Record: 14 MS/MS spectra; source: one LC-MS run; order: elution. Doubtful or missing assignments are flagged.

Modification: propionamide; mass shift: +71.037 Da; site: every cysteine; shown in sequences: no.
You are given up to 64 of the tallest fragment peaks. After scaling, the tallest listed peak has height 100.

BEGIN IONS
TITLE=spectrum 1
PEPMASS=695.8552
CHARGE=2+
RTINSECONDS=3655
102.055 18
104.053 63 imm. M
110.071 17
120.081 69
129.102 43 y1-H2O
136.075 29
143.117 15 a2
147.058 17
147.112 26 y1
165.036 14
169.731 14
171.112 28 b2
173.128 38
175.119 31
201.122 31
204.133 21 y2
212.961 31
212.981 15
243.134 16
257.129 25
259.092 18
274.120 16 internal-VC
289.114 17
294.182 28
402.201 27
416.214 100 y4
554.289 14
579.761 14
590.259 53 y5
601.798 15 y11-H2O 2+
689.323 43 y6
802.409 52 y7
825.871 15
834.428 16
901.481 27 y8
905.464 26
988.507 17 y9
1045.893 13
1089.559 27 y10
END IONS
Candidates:
1. GLMTSVLVCPDGK	0.99
Modified residues: only the fixed ones
Share of listed intensity explained: 50%
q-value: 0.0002
Protein match: Isocitrate dehydrogenase [NADP], mitochondrial (IDH2, Q04467)
Residues: 328-340
Residues the ladder does not order: G1-L2, P10-D11

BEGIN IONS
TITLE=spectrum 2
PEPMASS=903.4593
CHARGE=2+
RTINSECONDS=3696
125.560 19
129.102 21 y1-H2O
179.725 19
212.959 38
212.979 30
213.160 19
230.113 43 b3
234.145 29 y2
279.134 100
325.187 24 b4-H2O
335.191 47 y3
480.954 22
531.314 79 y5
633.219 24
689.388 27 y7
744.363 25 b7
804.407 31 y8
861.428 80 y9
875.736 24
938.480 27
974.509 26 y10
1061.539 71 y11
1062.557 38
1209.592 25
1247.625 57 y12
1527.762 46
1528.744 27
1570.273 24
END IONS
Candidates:
1. GATLSQWSLGN(+0.98)GTPVTSK picked at isotope +1	0.85
2. something unlisted	0.15
Modified residues: deamidation on N11
Share of listed intensity explained: 54%
Protein match: Endoplasmic reticulum metallopeptidase 1 (ERMP1, A0ABI0NKG0)
Residues: 815-832
Residues the ladder does not order: G1-T3, L4-Q6, G12-T13, P14-V15, S17-K18

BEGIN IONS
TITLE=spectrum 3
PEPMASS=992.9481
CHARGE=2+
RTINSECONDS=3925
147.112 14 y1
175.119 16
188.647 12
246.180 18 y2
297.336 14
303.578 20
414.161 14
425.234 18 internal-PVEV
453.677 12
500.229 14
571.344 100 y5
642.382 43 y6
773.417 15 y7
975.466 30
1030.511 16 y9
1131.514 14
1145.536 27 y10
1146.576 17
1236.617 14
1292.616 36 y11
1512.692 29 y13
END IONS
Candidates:
1. TANDAGYFDNE(+14.02)MAPVEVK	0.85
2. something unlisted	0.15
Modified residues: methylation on E11
Share of listed intensity explained: 64%
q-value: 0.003
Protein match: 3-ketoacyl-CoA thiolase, mitochondrial (ACAA2, Q3T0R7)
Residues: 192-209
Residues the ladder does not order: T1-A5, G6-Y7, N10-E11, P14-E16

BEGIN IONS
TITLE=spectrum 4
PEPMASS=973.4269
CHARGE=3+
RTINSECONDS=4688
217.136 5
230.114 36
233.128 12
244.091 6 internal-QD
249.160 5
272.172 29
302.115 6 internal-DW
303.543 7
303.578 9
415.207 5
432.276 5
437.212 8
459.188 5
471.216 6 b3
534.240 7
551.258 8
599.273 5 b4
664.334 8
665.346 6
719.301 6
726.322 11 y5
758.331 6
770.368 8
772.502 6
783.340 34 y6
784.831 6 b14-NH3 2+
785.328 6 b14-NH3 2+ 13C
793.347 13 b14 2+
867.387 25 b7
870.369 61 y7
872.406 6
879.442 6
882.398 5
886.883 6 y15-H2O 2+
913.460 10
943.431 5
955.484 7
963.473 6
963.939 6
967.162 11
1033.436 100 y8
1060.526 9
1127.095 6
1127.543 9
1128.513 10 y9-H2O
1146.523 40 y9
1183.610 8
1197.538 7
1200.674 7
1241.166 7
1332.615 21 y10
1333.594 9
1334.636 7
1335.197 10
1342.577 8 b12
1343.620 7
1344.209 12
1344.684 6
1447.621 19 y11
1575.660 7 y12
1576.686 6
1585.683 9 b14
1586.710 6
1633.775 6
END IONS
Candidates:
1. WFHQGPNPYSGAQDWLYSGSYWDR picked at isotope +1	0.90
Modified residues: none
Share of listed intensity explained: 52%
Protein match: Oxysterol-binding protein (OSBPL1A, A0A3Q1MG93)
Residues: 980-1003
Residues the ladder does not order: W1-H3, G5-N7, P8-A12, S20-R24

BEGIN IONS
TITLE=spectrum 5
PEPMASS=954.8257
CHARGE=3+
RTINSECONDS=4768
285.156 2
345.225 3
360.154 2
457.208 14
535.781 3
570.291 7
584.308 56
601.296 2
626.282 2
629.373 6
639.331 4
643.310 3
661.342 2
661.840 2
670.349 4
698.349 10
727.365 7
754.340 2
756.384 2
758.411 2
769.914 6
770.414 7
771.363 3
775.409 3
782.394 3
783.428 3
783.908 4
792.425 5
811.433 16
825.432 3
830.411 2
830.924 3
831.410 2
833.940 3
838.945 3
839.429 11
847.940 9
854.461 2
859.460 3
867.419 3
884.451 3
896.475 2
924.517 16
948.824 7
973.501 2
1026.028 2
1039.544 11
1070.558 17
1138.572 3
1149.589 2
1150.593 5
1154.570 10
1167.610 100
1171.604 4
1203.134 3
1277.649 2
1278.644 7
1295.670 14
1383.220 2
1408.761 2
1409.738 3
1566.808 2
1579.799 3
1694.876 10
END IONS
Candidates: unassigned

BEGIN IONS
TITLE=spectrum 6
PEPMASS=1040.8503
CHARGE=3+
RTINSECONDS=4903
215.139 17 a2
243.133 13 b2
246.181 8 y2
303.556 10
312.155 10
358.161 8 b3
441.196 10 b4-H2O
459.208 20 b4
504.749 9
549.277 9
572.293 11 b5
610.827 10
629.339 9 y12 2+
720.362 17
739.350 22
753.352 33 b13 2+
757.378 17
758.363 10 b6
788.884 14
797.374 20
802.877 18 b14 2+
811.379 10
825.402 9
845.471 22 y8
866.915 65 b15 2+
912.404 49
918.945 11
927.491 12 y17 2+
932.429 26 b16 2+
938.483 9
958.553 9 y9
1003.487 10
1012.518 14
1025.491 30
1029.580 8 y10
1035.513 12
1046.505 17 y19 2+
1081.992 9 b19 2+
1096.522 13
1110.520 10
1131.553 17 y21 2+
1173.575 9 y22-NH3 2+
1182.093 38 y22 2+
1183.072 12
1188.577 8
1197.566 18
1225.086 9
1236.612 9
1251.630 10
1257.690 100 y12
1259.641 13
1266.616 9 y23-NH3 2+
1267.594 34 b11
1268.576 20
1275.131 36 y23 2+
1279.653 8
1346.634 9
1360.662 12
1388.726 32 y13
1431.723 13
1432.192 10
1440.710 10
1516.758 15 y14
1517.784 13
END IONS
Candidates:
1. LEDTLWTGLTDTHVQMPMAITAENLAVK + a sodium ion in place of a proton (+21.982 Da) (site open)	0.90
Protein match: 3-ketoacyl-CoA thiolase, mitochondrial (ACAA2, Q3T0R7)
Residues: 144-171

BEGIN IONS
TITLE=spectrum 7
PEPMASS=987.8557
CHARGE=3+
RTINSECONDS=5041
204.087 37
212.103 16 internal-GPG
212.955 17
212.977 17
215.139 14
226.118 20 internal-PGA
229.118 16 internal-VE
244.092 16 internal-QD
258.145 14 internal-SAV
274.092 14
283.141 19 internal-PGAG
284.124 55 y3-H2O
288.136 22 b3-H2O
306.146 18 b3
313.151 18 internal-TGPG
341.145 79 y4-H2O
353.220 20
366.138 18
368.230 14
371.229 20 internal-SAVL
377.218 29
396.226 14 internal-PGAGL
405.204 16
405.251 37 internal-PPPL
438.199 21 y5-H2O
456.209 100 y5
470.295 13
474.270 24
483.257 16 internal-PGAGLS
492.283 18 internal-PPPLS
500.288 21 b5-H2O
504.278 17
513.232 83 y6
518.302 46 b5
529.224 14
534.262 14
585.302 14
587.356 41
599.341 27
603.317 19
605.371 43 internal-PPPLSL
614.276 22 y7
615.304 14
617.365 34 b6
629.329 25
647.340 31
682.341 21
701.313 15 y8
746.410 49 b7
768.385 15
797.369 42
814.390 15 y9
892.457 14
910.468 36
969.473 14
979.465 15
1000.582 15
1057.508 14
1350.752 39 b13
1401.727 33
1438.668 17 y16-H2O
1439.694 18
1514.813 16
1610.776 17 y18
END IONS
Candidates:
1. FSAVLVEPPPLSLPGAGLSAQDLSTGPGEGP picked at isotope +1	0.90
Modified residues: none
Share of listed intensity explained: 57%
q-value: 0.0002
Protein match: Transcription intermediary factor 1-beta (TRIM28, E1BJG5)
Residues: 808-838
Residues the ladder does not order: F1-A3, V4-L5, P8-L13, P14-D22, P27-P31

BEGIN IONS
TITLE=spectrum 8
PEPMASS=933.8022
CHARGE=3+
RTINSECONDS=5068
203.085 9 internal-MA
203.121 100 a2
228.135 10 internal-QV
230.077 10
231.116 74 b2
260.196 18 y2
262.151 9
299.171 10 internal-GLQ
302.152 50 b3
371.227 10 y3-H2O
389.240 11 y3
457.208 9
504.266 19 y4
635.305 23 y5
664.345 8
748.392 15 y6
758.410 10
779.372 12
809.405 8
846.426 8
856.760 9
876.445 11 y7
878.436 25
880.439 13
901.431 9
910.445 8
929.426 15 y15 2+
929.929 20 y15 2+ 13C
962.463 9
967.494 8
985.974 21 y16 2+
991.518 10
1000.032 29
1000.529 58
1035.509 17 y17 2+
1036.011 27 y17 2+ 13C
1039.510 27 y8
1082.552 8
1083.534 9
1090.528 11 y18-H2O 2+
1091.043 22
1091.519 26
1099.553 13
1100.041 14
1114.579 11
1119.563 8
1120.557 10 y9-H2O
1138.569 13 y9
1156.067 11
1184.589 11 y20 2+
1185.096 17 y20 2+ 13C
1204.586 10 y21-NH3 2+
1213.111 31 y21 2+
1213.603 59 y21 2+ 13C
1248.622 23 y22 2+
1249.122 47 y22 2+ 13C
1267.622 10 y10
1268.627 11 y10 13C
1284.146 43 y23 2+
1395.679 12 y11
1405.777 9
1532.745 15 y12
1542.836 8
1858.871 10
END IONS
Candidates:
1. VMAAGGLQVLGHMHQEVYQIMDEIK picked at isotope +2	0.99
Modified residues: none
Share of listed intensity explained: 67%
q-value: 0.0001
Protein match: Alanine--glyoxylate aminotransferase (AGXT, A7MBF1)
Residues: 59-83
Residues the ladder does not order: V1-M2, G6-Q8, G11-M13, I24-K25

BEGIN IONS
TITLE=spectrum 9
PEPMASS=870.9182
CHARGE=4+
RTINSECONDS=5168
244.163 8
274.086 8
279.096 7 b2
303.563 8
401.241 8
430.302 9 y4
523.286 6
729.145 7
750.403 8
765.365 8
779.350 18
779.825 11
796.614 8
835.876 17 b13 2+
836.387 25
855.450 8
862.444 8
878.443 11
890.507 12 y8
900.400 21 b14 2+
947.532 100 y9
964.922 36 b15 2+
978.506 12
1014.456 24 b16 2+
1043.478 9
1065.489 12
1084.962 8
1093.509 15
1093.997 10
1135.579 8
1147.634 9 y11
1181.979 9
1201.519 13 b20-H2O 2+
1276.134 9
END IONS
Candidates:
1. YDHQAEEDLRNWIEEVTGM(+15.99)SIGANFQLGLK picked at isotope +1	0.90
Modified residues: oxidation on M19
Share of listed intensity explained: 51%
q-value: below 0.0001
Residues the ladder does not order: Y1-D2, H3-I13, T17-M19, S20-I21, A23-Q26, L27-K30

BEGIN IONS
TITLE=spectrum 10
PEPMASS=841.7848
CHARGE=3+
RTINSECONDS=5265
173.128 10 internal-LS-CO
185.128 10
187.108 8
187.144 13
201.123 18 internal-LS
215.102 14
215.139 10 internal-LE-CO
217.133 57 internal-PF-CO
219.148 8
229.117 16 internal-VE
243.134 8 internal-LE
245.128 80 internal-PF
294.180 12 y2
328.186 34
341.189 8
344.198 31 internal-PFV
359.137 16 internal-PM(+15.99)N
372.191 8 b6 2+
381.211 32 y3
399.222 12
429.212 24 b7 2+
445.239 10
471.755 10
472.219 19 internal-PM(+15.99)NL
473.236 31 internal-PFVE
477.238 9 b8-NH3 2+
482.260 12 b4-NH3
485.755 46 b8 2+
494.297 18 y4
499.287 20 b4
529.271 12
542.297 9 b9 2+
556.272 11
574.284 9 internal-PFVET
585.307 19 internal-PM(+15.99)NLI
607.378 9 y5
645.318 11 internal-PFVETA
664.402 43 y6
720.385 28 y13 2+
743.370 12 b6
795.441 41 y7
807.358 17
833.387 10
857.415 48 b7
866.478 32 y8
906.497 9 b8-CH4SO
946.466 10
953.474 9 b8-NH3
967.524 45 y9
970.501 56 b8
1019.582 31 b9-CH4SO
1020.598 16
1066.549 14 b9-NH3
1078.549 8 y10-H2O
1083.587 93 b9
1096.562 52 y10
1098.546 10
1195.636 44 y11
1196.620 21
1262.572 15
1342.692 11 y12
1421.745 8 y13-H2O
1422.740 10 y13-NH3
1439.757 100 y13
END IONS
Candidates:
1. KLEQPM(+15.99)NLIPFVETAMGLLSFK picked at isotope +1	0.95
Modified residues: oxidation on M6
Share of listed intensity explained: 83%
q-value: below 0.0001
Residues the ladder does not order: K1-Q4, P5-M6, F21-K22

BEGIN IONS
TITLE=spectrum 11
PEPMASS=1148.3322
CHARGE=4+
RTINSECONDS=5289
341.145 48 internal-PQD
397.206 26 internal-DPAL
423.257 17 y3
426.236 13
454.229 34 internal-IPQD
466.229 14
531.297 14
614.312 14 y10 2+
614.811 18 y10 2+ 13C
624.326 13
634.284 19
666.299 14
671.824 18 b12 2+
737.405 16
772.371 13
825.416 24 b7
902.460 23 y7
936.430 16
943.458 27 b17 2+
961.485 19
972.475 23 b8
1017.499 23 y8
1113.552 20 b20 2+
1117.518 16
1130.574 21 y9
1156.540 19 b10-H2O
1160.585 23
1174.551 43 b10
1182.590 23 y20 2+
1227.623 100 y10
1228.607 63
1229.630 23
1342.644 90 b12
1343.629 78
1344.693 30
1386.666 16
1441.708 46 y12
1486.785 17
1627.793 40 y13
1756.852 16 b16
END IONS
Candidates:
1. VVHQDVFFSDPALDSVEINIPQDILGIWVDPIDSTYQYIK picked at isotope +1	0.85
2. something unlisted	0.15
Modified residues: none
Share of listed intensity explained: 63%
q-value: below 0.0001
Protein match: Inositol polyphosphate 1-phosphatase (INPP1, P21327)
Residues: 124-163
Residues the ladder does not order: V1-F7, S9-D10, P11-A12, L13-V16, I18-I20, P21-I27, V29-D30, S34-Q37, Y38-K40

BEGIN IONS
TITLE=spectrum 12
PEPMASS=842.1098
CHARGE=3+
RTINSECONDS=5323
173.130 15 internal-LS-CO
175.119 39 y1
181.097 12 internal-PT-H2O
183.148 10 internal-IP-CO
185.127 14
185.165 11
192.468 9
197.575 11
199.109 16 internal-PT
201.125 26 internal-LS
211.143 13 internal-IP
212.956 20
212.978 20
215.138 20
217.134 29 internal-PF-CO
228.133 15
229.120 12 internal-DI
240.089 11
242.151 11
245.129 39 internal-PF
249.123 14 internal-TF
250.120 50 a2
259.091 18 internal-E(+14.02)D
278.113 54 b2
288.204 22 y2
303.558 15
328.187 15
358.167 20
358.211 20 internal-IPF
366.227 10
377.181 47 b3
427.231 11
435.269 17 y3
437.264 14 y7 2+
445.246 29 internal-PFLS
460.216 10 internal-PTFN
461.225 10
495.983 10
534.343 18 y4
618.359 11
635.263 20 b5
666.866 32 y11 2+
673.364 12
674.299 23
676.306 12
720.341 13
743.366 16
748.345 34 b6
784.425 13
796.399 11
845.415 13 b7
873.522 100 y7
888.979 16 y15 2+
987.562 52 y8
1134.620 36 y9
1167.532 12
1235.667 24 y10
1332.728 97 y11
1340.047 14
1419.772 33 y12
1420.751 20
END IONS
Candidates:
1. NYVE(+14.02)DIPFLSPTFNPLEVFIR	0.80
2. NYVED(+14.02)IPFLSPTFNPLEVFIR	0.10
Protein match: Lysophosphatidic acid phosphatase type 6 (ACP6, A6H757)
Residues: 143-163

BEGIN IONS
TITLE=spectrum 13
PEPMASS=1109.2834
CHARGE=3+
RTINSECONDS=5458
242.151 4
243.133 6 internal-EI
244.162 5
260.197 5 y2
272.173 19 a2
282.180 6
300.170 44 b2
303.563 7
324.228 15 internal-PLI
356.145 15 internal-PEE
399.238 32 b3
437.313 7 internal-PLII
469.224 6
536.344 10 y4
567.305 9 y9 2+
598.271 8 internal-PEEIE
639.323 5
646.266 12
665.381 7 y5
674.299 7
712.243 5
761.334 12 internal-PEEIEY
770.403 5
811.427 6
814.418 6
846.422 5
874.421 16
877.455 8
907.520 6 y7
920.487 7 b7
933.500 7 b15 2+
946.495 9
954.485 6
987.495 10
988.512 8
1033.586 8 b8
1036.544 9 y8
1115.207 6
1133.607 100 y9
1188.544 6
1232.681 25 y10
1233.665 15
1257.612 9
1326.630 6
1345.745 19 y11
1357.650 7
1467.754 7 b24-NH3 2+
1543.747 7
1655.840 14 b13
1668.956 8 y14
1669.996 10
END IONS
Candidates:
1. IWVIFNFLSEDKYPLIIVPEEIEYLLK picked at isotope +2	0.99
Modified residues: none
Share of listed intensity explained: 66%
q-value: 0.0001
Residues the ladder does not order: I1-W2, I4-F7, S9-Y13, P14-L15, E21-I22, Y24-L25, L26-K27

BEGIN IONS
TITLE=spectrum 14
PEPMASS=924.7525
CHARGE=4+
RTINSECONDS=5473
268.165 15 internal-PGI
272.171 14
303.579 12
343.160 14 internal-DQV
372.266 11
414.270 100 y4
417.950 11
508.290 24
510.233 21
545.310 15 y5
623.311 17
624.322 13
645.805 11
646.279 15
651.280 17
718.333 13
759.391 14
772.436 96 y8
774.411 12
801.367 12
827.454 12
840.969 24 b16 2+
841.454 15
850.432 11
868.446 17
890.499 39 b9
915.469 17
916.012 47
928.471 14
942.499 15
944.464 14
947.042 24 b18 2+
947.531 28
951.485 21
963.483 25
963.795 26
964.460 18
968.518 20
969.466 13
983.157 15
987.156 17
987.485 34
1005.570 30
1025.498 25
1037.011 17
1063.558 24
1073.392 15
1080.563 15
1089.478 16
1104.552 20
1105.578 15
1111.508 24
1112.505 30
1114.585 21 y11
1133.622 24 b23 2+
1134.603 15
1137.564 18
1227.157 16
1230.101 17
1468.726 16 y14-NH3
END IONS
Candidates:
1. VVGAEALIHAVLHLEQVLTTGGGWQDQVGGLMPGIK picked at isotope +2	0.60
2. something unlisted	0.40

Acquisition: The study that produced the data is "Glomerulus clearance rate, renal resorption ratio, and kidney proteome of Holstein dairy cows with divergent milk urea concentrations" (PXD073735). The analysed material came from Bos taurus. Sample conditions: strain: German Holstein; material: kidney cortex and medulla; medium: total mixed ration, 15% crude protein. Proteolytic enzyme: trypsin. The instrument used was Q Exactive HF.